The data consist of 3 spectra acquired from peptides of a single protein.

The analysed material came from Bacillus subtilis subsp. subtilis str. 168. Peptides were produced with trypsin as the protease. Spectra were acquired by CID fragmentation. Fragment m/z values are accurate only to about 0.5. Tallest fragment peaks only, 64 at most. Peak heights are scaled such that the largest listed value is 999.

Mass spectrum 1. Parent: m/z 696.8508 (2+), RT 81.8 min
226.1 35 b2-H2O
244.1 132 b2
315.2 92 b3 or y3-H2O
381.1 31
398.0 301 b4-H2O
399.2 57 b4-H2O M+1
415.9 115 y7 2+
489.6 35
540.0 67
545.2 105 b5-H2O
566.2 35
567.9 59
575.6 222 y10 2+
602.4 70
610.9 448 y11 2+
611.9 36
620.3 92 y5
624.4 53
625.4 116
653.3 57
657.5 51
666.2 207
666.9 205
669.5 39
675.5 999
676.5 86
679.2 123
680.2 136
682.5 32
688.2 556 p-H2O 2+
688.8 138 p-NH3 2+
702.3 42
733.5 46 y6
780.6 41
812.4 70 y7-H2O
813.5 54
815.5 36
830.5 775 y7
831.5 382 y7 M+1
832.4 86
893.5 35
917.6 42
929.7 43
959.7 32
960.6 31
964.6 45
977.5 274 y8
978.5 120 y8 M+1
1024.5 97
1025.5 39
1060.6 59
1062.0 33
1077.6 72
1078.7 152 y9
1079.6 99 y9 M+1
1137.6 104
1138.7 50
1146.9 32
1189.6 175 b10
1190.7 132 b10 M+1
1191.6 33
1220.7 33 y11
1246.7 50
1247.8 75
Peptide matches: {"[Carbamyl]-EAATFPIRMEGK": "probable, 85%", "something unlisted": "unlikely, 15%"}

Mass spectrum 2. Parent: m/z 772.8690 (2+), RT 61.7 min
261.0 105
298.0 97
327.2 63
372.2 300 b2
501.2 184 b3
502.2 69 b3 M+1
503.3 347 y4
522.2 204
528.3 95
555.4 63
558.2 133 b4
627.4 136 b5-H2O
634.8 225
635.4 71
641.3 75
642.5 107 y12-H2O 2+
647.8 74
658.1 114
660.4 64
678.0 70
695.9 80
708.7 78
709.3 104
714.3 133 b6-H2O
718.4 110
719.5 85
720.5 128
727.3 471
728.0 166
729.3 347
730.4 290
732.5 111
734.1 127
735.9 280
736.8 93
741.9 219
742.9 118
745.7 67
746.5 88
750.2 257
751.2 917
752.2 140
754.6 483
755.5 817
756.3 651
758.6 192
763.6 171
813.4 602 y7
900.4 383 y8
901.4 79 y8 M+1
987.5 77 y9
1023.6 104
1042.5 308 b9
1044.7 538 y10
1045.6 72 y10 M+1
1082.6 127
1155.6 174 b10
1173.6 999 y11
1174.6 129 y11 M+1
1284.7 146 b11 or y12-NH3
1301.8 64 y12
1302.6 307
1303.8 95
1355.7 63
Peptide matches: {"[Carbamidomethyl]-WQEGSSPNVLENK": "probable, 90%"}

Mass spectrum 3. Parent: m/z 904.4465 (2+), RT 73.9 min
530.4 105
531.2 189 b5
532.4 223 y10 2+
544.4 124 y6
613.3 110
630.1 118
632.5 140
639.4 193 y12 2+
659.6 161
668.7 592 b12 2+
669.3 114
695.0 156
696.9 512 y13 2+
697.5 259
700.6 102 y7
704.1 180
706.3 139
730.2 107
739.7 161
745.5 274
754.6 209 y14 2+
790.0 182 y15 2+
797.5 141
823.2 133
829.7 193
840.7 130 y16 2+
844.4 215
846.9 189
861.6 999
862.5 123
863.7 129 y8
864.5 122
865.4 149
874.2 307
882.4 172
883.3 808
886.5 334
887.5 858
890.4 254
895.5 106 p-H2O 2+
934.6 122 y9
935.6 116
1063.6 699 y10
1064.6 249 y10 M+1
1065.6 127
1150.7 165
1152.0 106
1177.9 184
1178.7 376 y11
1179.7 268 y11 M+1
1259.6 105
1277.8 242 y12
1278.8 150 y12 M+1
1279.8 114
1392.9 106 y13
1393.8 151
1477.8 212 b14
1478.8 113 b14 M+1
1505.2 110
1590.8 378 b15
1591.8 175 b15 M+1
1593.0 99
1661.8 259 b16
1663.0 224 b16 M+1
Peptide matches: {"[Carbamidomethyl]-ATADDVDEAYRAAALAK": "probable, 85%", "something unlisted": "unlikely, 15%"}

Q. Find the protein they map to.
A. Benzaldehyde dehydrogenase YfmT (yfmT, O06478).

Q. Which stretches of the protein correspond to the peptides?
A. WQEGSSPNVLENK (16-28), ATADDVDEAYRAAALAK (42-58), EAATFPIRMEGK (115-126).

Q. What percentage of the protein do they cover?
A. Together they cover 42 out of 485 residues (9%).